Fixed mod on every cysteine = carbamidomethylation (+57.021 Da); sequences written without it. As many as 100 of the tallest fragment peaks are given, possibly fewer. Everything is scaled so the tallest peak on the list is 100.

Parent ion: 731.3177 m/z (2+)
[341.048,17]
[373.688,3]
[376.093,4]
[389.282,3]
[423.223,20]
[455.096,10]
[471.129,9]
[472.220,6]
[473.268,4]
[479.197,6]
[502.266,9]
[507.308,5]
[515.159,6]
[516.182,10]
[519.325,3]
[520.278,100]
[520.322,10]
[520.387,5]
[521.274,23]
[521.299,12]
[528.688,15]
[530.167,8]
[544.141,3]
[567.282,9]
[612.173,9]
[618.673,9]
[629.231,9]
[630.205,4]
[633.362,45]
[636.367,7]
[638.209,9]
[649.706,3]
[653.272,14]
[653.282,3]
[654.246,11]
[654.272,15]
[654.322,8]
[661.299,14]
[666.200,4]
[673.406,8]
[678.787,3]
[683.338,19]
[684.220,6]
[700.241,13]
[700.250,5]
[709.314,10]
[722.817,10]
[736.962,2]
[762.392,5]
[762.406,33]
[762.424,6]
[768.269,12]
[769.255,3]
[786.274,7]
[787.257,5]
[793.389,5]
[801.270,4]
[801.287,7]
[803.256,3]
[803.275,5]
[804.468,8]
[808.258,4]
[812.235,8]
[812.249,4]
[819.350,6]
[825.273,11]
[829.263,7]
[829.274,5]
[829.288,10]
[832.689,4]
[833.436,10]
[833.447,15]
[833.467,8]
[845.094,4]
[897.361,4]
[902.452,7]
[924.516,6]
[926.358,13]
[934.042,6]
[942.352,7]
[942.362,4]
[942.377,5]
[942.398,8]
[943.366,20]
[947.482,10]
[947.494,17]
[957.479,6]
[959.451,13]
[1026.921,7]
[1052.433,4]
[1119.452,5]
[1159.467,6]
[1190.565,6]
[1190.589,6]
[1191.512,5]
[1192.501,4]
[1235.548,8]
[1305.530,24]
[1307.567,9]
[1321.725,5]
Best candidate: GVDY[Phospho]NAEIPFEK - 0.99
Mods: phosphorylation on Y4; Elemental formula: C63H93N14O24P; Explained intensity: 34%; Bond coverage: 7 of 11; From protein: Cell division cycle 5-like protein (CDC5L, Q99459); Residues: 207-218; Organism: Homo sapiens; Observed mass: 1460.621 Da
Ions assigned: 520.278 y4, 633.362 y5, 762.406 y6, 1305.530 y10, 423.223 y3, 653.272 y10^2+, 700.241 b6, 722.817 precursor-17^2+, 833.436 y7, 947.482 y8, 612.173 b5-17, 502.266 y4-18, 801.287 a7, 515.159 b4, 829.274 b7, 942.362 b8, 812.249 b7-17, 544.141 int(DY[Phospho]NA)

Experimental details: The sample analysed here came from Homo sapiens. The protease here was trypsin.